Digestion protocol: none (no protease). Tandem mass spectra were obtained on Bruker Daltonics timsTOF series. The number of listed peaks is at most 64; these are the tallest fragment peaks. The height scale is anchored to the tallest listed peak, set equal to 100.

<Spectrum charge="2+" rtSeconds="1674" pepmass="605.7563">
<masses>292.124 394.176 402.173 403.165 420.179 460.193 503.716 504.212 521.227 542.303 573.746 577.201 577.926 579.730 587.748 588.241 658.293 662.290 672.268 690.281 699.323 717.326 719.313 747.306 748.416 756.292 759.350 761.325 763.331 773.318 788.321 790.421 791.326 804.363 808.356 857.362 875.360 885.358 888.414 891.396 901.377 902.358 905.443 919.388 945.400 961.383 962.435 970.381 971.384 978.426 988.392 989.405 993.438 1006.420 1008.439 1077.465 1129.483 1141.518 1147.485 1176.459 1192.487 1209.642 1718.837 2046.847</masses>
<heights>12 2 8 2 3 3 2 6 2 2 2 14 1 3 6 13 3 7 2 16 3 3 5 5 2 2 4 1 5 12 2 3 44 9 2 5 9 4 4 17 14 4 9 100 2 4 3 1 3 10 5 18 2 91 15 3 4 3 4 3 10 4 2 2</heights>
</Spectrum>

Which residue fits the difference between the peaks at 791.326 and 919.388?
A residue mass of 128.059, that of glutamine (Q), matches the observed gap of 128.062.

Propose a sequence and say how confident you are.
DSCDRLTQSW (0.99)

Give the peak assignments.
292.12,y2
402.17,y3-H2O
403.17,y3-NH3
420.18,y3
460.19,b8²⁺
503.72,b9²⁺
504.21,y4-NH3
521.23,y4
577.20,b5
662.29,a6
672.27,b6-H2O
690.28,b6
763.33,a7
773.32,b7-H2O
790.42,y6
791.33,b7
888.41,y7-NH3
891.40,a8
901.38,b8-H2O
902.36,b8-NH3
905.44,y7
919.39,b8
978.43,a9
988.39,b9-H2O
989.41,b9-NH3
1006.42,b9
1008.44,y8
1077.47,y9-H2O

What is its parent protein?
Protein C-ets-1 (ETS1, P14921), residues 259 to 268.

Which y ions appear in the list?
y2, y3, y4, y6, y7 and y8.